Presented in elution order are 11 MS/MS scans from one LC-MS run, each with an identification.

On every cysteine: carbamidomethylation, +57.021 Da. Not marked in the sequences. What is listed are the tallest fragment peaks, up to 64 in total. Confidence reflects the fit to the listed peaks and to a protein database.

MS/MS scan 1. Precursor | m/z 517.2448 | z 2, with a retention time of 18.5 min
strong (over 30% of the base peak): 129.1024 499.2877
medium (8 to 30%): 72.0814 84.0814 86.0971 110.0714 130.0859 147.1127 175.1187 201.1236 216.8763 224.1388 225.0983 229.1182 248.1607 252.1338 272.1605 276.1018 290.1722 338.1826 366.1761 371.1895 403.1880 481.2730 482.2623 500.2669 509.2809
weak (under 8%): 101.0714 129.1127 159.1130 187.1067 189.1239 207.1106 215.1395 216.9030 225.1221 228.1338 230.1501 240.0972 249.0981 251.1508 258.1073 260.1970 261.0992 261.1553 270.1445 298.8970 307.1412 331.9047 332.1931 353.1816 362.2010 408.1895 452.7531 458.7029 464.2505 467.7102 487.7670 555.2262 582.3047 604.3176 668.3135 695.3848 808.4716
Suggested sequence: VEHLM(+15.99)TCK
Confidence: 0.99
Formula: C42H72N12O14S2
Intensity explained: 36%
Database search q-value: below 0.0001
Organism: Mus musculus
Precursor neutral mass: 1032.475 Da
Assigned peaks:
| m/z | ion |
|---|---|
| 72.0814 | immonium V |
| 84.0814 | immonium K-NH3 |
| 86.0971 | immonium L/I |
| 110.0714 | immonium H |
| 129.1024 | y1-H2O+ |
| 130.0859 | y1-NH3+ |
| 147.1127 | y1+ |
| 201.1236 | a2+ |
| 229.1182 | b2+ |
| 307.1412 | y2+ |
| 338.1826 | a3+ |
| 366.1761 | b3+ |
| 371.1895 | y6-CH4SO++ |
| 403.1880 | y6++ |
| 408.1895 | y3+ |
| 458.7029 | y7-H2O++ |
| 467.7102 | y7++ |
| 555.2262 | y4+ |
| 668.3135 | y5+ |

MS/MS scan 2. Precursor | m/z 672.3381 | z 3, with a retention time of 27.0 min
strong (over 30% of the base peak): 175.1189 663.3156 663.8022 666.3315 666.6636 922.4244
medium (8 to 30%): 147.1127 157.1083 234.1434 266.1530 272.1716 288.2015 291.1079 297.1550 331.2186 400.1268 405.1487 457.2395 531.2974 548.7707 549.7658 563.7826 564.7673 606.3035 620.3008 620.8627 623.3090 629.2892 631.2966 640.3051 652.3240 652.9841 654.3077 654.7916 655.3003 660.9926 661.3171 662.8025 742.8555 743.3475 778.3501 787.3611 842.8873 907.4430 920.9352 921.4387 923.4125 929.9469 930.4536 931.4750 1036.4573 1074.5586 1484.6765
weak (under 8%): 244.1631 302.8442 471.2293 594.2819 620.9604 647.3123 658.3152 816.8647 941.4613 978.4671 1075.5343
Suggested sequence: RLIACFQGQHGTDAERR
Confidence: 0.90
Formula: C83H135N31O26S
Intensity explained: 40%
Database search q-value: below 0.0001
Organism: Mus musculus
Precursor neutral mass: 2013.992 Da
Assigned peaks:
| m/z | ion |
|---|---|
| 157.1083 | y1-H2O+ |
| 175.1189 | y1+ |
| 266.1530 | y4++ |
| 331.2186 | y2+ |
| 471.2293 | y8++ |
| 531.2974 | y4+ |
| 606.3035 | b10++ |
| 620.3008 | y16+++ |
| 629.2892 | y5-NH3+ |
| 666.3315 | precursor-H2O+++ |
| 666.6636 | precursor-NH3+++ |
| 742.8555 | b13++ |
| 787.3611 | y7-NH3+ |
| 816.8647 | y14++ |
| 842.8873 | b15++ |
| 920.9352 | b16++ |
| 921.4387 | y16-NH3++ |
| 929.9469 | y16++ |
| 930.4536 | y16++ isotope |
| 941.4613 | y8+ |
| 1074.5586 | b9+ |

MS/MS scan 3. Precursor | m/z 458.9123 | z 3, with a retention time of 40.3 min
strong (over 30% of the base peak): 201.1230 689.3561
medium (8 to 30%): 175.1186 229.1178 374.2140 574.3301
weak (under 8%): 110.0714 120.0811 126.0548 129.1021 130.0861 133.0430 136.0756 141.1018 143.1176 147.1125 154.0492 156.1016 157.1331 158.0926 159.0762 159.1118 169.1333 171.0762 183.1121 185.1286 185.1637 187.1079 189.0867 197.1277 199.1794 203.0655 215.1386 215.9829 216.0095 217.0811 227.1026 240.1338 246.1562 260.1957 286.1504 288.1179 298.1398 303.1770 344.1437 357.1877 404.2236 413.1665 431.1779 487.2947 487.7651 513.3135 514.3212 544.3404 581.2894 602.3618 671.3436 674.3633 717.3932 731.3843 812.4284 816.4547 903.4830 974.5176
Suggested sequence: SEAIASVDDAIRK
Confidence: 0.90
Formula: C57H99N17O22
Intensity explained: 11%
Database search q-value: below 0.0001
Organism: Mus musculus
Precursor neutral mass: 1373.715 Da
Assigned peaks:
| m/z | ion |
|---|---|
| 129.1021 | y1-H2O+ |
| 130.0861 | y1-NH3+ |
| 147.1125 | y1+ |
| 189.0867 | a2+ |
| 217.0811 | b2+ |
| 288.1179 | b3+ |
| 487.7651 | y9++ |
| 602.3618 | y5+ |
| 717.3932 | y6+ |
| 816.4547 | y7+ |
| 903.4830 | y8+ |
| 974.5176 | y9+ |

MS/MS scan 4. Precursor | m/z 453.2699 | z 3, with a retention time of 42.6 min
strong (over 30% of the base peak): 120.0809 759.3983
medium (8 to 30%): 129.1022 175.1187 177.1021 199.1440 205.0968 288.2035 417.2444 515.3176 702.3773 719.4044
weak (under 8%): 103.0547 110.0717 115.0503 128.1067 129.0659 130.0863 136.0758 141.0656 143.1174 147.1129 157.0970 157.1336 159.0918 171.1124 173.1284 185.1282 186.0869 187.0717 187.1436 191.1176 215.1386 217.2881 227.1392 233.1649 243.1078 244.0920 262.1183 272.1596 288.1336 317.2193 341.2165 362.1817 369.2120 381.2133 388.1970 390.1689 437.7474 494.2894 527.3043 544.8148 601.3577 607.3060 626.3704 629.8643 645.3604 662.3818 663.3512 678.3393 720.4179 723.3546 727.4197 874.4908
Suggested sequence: VGITLFTVSHRK
Confidence: 0.99
Formula: C62H104N18O16
Intensity explained: 34%
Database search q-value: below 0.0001
Organism: Mus musculus
Precursor neutral mass: 1356.788 Da
Assigned peaks:
| m/z | ion |
|---|---|
| 110.0717 | immonium H |
| 120.0809 | immonium F |
| 129.1022 | a2+ |
| 130.0863 | y1-NH3+ |
| 147.1129 | y1+ |
| 157.0970 | b2+ |
| 272.1596 | internal GIT |
| 437.7474 | y7++ |
| 494.2894 | y8++ |
| 527.3043 | y4+ |
| 544.8148 | y9++ |
| 601.3577 | y10++ |
| 626.3704 | y5+ |
| 629.8643 | y11++ |
| 727.4197 | y6+ |
| 874.4908 | y7+ |
Likely interfering peptide: GGAGFPTGLK, 2+, precursor 452.75. Ions: b2+ 115.0503, b3+ 186.0869, b4+ 243.1078, y3+ 317.2193, y5+ 515.3176, y6+ 662.3818, y7+ 719.4044

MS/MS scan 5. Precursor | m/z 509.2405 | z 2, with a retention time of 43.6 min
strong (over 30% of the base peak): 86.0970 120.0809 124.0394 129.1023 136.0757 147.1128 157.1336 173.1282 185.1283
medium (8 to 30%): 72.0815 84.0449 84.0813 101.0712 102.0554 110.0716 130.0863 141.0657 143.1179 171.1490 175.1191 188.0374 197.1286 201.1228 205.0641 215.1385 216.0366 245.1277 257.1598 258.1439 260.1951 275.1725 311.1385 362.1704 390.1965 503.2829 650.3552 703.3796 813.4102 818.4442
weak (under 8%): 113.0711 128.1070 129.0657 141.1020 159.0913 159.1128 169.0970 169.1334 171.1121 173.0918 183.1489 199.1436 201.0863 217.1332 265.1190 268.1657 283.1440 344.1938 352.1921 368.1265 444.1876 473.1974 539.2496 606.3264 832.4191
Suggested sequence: GM(+15.99)YFLDQK
Confidence: 0.99
Formula: C46H68N10O14S
Intensity explained: 45%
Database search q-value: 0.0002
Organism: Mus musculus
Precursor neutral mass: 1016.466 Da
Assigned peaks:
| m/z | ion |
|---|---|
| 84.0449 | immonium Q-NH3 |
| 84.0813 | immonium K-NH3 |
| 86.0970 | immonium L/I |
| 101.0712 | immonium Q |
| 120.0809 | immonium F |
| 129.1023 | y1-H2O+ |
| 130.0863 | y1-NH3+ |
| 136.0757 | immonium Y |
| 141.0657 | b2-CH4SO+ |
| 147.1128 | y1+ |
| 205.0641 | b2+ |
| 257.1598 | y2-H2O+ |
| 258.1439 | y2-NH3+ |
| 275.1725 | y2+ |
| 368.1265 | b3+ |
| 390.1965 | y3+ |
| 503.2829 | y4+ |
| 539.2496 | internal YFLD |
| 650.3552 | y5+ |
| 813.4102 | y6+ |

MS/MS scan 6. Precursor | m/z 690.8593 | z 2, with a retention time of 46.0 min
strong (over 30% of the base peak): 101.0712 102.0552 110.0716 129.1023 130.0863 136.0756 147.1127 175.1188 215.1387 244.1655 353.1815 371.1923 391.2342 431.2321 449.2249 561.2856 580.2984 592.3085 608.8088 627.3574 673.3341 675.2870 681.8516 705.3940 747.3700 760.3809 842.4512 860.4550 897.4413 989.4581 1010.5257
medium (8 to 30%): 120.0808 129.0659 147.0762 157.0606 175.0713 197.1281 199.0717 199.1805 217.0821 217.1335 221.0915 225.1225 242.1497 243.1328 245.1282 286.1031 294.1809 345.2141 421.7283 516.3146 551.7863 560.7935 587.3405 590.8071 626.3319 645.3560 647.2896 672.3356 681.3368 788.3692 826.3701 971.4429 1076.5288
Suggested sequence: ELQIHDEEVLR
Confidence: 0.99
Formula: C59H97N17O21
Intensity explained: 34%
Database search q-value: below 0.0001
Organism: Mus musculus
Precursor neutral mass: 1379.704 Da
Assigned peaks:
| m/z | ion |
|---|---|
| 101.0712 | immonium Q |
| 102.0552 | a1+ |
| 110.0716 | immonium H |
| 175.1188 | y1+ |
| 215.1387 | a2+ |
| 225.1225 | b2-H2O+ |
| 243.1328 | b2+ |
| 353.1815 | b3-H2O+ |
| 371.1923 | b3+ |
| 449.2249 | y7++ |
| 516.3146 | y4+ |
| 560.7935 | y9-H2O++ |
| 561.2856 | y9-NH3++ |
| 626.3319 | y10++ |
| 645.3560 | y5+ |
| 681.8516 | precursor-H2O++ |
| 760.3809 | y6+ |
| 897.4413 | y7+ |
| 1010.5257 | y8+ |

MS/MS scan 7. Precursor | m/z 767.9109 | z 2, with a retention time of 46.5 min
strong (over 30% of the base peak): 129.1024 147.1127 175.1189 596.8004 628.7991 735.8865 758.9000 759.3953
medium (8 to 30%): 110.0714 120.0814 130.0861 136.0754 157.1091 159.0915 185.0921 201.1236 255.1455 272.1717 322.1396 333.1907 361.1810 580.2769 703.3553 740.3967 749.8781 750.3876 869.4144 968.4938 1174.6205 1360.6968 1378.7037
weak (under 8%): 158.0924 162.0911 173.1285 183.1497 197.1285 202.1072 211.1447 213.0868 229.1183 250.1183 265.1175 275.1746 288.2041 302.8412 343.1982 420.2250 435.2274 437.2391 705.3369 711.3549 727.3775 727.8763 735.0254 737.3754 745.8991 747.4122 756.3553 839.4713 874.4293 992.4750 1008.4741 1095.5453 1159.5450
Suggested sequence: LPWIRPQPGEGER
Confidence: 0.90
Formula: C69H107N21O19
Intensity explained: 31%
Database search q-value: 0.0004
Organism: Mus musculus
Precursor neutral mass: 1533.807 Da
Assigned peaks:
| m/z | ion |
|---|---|
| 157.1091 | y1-H2O+ |
| 158.0924 | y1-NH3+ |
| 159.0915 | immonium W |
| 175.1189 | y1+ |
| 183.1497 | a2+ |
| 211.1447 | b2+ |
| 361.1810 | y3+ |
| 711.3549 | y12++ |
| 758.9000 | precursor-H2O++ |
| 759.3953 | precursor-NH3++ |
| 869.4144 | y8+ |
| 1008.4741 | y9-NH3+ |
| 1174.6205 | b10+ |
| 1360.6968 | b12+ |

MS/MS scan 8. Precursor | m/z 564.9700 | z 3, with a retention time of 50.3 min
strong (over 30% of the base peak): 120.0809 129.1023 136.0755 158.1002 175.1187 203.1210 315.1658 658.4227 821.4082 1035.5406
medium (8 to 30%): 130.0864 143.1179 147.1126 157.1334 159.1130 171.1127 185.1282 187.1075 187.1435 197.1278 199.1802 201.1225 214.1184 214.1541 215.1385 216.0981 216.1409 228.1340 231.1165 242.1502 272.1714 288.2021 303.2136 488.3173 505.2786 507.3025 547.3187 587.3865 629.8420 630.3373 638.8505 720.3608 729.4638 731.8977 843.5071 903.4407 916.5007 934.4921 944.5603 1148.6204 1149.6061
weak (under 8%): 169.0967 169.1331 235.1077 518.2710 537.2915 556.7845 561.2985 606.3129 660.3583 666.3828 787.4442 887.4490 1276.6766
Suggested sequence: MVSVQITLTNTSDRK
Confidence: 0.99
Formula: C70H125N21O25S
Intensity explained: 43%
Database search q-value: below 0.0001
Organism: Mus musculus
Precursor neutral mass: 1691.888 Da
Assigned peaks:
| m/z | ion |
|---|---|
| 129.1023 | y1-H2O+ |
| 130.0864 | y1-NH3+ |
| 147.1126 | y1+ |
| 203.1210 | a2+ |
| 231.1165 | b2+ |
| 303.2136 | y2+ |
| 315.1658 | internal SVQ |
| 505.2786 | y4+ |
| 518.2710 | y9++ |
| 606.3129 | y5+ |
| 629.8420 | y11-H2O++ |
| 630.3373 | y11-NH3++ |
| 638.8505 | y11++ |
| 720.3608 | y6+ |
| 731.8977 | y13++ |
| 821.4082 | y7+ |
| 916.5007 | y8-H2O+ |
| 934.4921 | y8+ |
| 1035.5406 | y9+ |
| 1148.6204 | y10+ |
| 1276.6766 | y11+ |
Likely interfering peptide: LATNAAVTVLR, 2+, precursor 564.84. Ions: y1+ 175.1187, b2+ 185.1282, y2+ 288.2021, y4+ 488.3173, y5+ 587.3865, y6+ 658.4227, y7+ 729.4638, y8+ 843.5071

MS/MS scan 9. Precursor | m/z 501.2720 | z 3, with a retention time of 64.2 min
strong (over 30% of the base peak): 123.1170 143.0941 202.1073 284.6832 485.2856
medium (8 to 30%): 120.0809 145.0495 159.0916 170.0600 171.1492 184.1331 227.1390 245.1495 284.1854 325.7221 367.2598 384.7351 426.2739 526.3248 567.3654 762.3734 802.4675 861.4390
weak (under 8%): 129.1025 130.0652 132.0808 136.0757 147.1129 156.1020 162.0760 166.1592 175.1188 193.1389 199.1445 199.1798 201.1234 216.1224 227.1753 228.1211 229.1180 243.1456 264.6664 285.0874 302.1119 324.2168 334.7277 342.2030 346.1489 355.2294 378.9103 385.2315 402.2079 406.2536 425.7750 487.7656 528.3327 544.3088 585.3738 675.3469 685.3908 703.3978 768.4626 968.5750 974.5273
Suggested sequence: WDILLVSDEKQR
Confidence: 0.90
Formula: C67H108N18O21
Intensity explained: 10%
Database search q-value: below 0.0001
Organism: Mus musculus
Precursor neutral mass: 1500.794 Da
Assigned peaks:
| m/z | ion |
|---|---|
| 159.0916 | immonium W |
| 175.1188 | y1+ |
| 302.1119 | b2+ |
| 487.7656 | y8++ |
| 544.3088 | y9++ |
| 675.3469 | y5+ |
| 762.3734 | y6+ |
| 861.4390 | y7+ |
| 974.5273 | y8+ |

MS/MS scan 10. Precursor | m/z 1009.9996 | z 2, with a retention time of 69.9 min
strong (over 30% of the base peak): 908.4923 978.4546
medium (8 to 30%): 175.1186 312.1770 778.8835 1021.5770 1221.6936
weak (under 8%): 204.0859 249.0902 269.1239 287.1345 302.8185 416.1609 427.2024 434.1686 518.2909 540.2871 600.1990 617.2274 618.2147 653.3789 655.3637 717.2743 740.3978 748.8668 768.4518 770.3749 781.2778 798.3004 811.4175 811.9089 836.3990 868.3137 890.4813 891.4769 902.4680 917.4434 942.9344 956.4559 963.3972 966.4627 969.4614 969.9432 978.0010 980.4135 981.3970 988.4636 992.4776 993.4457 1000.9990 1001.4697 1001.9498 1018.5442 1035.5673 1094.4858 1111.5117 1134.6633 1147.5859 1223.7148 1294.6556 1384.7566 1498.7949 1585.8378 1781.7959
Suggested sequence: ANTM(+15.99)SNYSLLPASLLDHR
Confidence: 0.99
Formula: C86H139N25O29S
Intensity explained: 46%
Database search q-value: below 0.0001
Organism: Mus musculus
Precursor neutral mass: 2017.985 Da
Assigned peaks:
| m/z | ion |
|---|---|
| 175.1186 | y1+ |
| 249.0902 | internal TM(+15.99) |
| 269.1239 | b3-H2O+ |
| 287.1345 | b3+ |
| 312.1770 | y2+ |
| 416.1609 | b4-H2O+ |
| 427.2024 | y3+ |
| 434.1686 | b4+ |
| 540.2871 | y4+ |
| 617.2274 | b6-H2O+ |
| 618.2147 | b6-NH3+ |
| 653.3789 | y5+ |
| 740.3978 | y6+ |
| 781.2778 | b7-NH3+ |
| 798.3004 | b7+ |
| 868.3137 | b8-NH3+ |
| 890.4813 | y8-H2O+ |
| 891.4769 | y8-NH3+ |
| 908.4923 | y8+ |
| 978.0010 | precursor-CH4SO++ |
| 980.4135 | b9-H2O+ |
| 981.3970 | b9-NH3+ |
| 1000.9990 | precursor-H2O++ |
| 1021.5770 | y9+ |
| 1094.4858 | b10-NH3+ |
| 1111.5117 | b10+ |
| 1134.6633 | y10+ |
| 1221.6936 | y11+ |
| 1384.7566 | y12+ |
| 1498.7949 | y13+ |
| 1585.8378 | y14+ |

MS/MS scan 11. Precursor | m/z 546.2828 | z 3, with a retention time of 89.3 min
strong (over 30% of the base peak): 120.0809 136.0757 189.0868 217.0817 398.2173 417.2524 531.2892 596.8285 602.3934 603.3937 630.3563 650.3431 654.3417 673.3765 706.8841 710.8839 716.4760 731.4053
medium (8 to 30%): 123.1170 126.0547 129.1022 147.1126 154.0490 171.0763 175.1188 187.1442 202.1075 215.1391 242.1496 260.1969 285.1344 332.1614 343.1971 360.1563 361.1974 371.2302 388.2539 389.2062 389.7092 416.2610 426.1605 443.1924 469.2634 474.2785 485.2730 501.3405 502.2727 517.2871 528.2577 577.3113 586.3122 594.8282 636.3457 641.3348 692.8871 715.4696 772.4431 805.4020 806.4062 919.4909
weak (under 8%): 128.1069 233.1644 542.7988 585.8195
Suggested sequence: SELDMLDIREIFR
Confidence: 0.90
Formula: C71H117N19O23S
Intensity explained: 29%
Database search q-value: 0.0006
Precursor neutral mass: 1635.827 Da
Assigned peaks:
| m/z | ion |
|---|---|
| 120.0809 | immonium F |
| 175.1188 | y1+ |
| 189.0868 | a2+ |
| 217.0817 | b2+ |
| 360.1563 | internal LDM |
| 417.2524 | y6++ |
| 528.2577 | b9-H2O++ |
| 596.8285 | y9++ |
| 654.3417 | y10++ |
| 710.8839 | y11++ |
Likely interfering peptide: FLHFPYLLTLQLK, 3+, precursor 544.99. Ions: y1+ 147.1126, y2+ 260.1969, y3+ 388.2539, b3+ 398.2173, y4+ 501.3405, y6+ 715.4696, b6+ 805.4020

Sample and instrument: Species sampled: Mus musculus. Sample conditions: strain: C57BL/6; material: jejunum enterocytes. The protein sample was treated with trypsin for digestion. Fragmentation was done with HCD.